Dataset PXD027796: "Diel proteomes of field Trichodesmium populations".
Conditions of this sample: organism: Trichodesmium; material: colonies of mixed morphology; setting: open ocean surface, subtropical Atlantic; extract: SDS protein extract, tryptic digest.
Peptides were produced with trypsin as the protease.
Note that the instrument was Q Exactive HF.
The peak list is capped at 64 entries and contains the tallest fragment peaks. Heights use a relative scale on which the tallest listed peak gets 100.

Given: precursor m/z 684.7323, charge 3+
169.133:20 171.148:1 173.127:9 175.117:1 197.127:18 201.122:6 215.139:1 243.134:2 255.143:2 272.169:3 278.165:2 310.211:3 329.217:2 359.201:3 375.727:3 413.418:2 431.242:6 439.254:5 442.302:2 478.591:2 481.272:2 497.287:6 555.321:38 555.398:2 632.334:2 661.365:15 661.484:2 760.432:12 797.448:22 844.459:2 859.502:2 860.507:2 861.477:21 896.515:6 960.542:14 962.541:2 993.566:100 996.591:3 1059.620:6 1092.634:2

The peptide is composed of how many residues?
It has 19 residues.

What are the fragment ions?
y1 +R = 175.117 | y2 +P = 272.169 | y3 +S = 359.201 | y5 +PV = 555.321 | y5²⁺ = 278.165 | y7 +IE = 797.448 | y8 +V = 896.515 | y9 +P = 993.566 | y9²⁺ = 497.287 | y10 +V = 1092.634 | b2 +TV = 201.122 | b3 +K = 329.217 | b4 +L = 442.302 | b8 = 861.477 | b8²⁺ = 431.242 | b9 +V = 960.542 | b10 +V = 1059.620 | y2-NH3 = 255.143 | b8-NH3 = 844.459 | a2 = 173.127 | VP-CO internal = 169.133 | VP internal = 197.127 | IE-CO internal = 215.139 | IE internal = 243.134 | PVI internal = 310.211 | PVIE internal = 439.254

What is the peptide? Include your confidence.
TVKLFSGQVVPVIEPVSPR (0.99)

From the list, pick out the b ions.
b2, b3, b4, b8, b9 and b10.